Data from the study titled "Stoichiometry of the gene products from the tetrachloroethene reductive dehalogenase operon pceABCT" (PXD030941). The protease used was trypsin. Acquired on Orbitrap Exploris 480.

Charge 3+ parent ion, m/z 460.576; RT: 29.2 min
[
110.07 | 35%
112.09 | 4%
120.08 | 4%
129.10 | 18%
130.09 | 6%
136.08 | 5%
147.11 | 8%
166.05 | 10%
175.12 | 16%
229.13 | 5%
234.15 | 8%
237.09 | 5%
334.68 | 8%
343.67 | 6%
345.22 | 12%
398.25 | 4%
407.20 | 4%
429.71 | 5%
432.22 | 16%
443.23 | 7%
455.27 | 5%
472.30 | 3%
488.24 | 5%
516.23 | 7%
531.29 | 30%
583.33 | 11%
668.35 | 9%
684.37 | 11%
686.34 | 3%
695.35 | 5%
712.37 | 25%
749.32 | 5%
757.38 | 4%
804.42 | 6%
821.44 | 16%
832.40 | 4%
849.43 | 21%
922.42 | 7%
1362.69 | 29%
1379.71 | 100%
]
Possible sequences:
1) RLQGQEHVQER 0.99
Modified residues: none; Theoretical neutral mass: 1378.7066 Da; Share of listed intensity explained: 65%; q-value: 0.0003; Precursor neutral mass: 1378.706 Da; Residues whose order the peaks leave open: R1-Q3, Q9-E10
Annotation: 110.07 -> H immonium; 112.09 -> R-NH3 immonium; 175.12 -> y1; 334.68 -> y5++; 398.25 -> b3; 432.22 -> y3; 455.27 -> b4; 531.29 -> y4; 583.33 -> b5; 668.35 -> y5; 684.37 -> a6; 695.35 -> b6-NH3; 712.37 -> b6; 821.44 -> a7; 832.40 -> b7-NH3; 849.43 -> b7; 1379.71 -> precursor